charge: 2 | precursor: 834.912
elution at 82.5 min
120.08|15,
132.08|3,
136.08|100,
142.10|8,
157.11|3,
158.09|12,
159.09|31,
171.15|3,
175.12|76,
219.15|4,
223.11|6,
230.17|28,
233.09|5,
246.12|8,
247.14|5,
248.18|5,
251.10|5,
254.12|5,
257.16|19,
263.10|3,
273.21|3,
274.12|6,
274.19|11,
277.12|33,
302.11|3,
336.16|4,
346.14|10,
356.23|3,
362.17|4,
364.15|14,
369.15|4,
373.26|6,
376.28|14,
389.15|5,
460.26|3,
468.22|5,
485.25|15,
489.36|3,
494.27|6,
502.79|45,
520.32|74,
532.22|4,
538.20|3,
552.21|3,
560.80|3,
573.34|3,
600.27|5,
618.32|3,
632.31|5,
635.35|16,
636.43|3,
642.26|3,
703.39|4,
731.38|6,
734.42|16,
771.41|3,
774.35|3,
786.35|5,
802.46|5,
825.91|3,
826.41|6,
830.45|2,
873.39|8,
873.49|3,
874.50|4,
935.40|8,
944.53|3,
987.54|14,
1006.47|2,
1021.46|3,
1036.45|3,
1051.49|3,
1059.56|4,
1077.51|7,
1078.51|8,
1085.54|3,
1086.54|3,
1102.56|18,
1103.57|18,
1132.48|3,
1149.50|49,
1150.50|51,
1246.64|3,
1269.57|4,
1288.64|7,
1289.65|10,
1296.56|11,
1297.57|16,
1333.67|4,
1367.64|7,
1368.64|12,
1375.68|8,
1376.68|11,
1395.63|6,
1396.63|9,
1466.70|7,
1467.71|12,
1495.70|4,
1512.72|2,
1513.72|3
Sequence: (ac)-AYSWDNRVDFVVR (0.99)
Modifications: acetylation on the N-terminus
Monoisotopic mass: 1667.8056 Da
Share of listed intensity explained: 77%
Bonds covered: 9 of 12
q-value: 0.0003
Taxon: Drosophila melanogaster
Observed mass: 1667.809 Da
Order not fixed by the main ion series: A1-Y2, W4-D5, N6-R7
Explained peaks: F immonium = 120.08 | Y immonium = 136.08 | y1-H2O = 157.11 | y1-NH3 = 158.09 | W immonium = 159.09 | y1 = 175.12 | int(FV-CO) = 219.15 | int(YS-CO) = 223.11 | int(YS-H2O) = 233.09 | int(SW-CO) = 246.12 | int(FV) = 247.14 | int(YS) = 251.10 | y2-NH3 = 257.16 | int(DF) = 263.10 | int(SW) = 274.12 | y2 = 274.19 | b2 = 277.12 | int(WD) = 302.11 | a3 = 336.16 | b3-H2O = 346.14 | y3-NH3 = 356.23 | int(VDF) = 362.17 | b3 = 364.15 | y3 = 373.26 | int(SWD) = 389.15 | int(DNRV) = 485.25 | y8-NH3 2+ = 494.27 | y8 2+ = 502.79 | y4 = 520.32 | b4-H2O = 532.22 | int(YSWD) = 552.21 | y5-NH3 = 618.32 | y5 = 635.35 | y6 = 734.42 | p-H2O 2+ = 825.91 | y7-NH3 = 873.49 | y7-NH3 M+1 = 874.50 | b7 = 935.40 | y8-NH3 = 987.54 | y9-NH3 = 1102.56 | y9-NH3 M+1 = 1103.57 | b9 = 1149.50 | b9 M+1 = 1150.50 | y10-NH3 = 1288.64 | y10-NH3 M+1 = 1289.65 | b10 = 1296.56 | b10 M+1 = 1297.57 | a11 = 1367.64 | y11-NH3 = 1375.68 | y11-NH3 M+1 = 1376.68 | b11 = 1395.63 | b11 M+1 = 1396.63

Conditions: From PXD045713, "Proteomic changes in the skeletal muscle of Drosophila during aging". The sample is from Drosophila melanogaster. The sample: run type: fraction series; strain: w1118; material: thorax (skeletal muscle), male; mixed conditions: age 1 week and 8 weeks; fraction: 12. The digestion used trypsin. The peptide ions were fragmented by HCD; the mass spectrometer was Orbitrap Fusion.